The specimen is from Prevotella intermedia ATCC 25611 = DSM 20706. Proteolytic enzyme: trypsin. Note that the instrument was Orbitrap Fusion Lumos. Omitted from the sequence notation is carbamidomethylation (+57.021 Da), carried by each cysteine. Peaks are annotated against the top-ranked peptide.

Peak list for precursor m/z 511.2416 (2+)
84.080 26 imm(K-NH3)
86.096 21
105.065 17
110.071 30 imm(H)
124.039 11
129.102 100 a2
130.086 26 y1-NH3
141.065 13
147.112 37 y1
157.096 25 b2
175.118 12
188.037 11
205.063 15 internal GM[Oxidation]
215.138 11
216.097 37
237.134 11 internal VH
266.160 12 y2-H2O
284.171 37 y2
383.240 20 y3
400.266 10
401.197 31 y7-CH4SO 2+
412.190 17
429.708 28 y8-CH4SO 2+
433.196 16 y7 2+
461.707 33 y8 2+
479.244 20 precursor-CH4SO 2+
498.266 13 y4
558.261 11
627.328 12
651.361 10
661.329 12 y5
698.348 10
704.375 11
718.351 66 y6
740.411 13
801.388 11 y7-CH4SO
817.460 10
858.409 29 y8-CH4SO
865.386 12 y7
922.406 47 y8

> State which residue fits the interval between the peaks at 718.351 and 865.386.
The interval measures 147.035 and matches methionine (M) with oxidation, residue mass 147.035.

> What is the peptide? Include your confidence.
VGM[Oxidation]GYDVHK 99%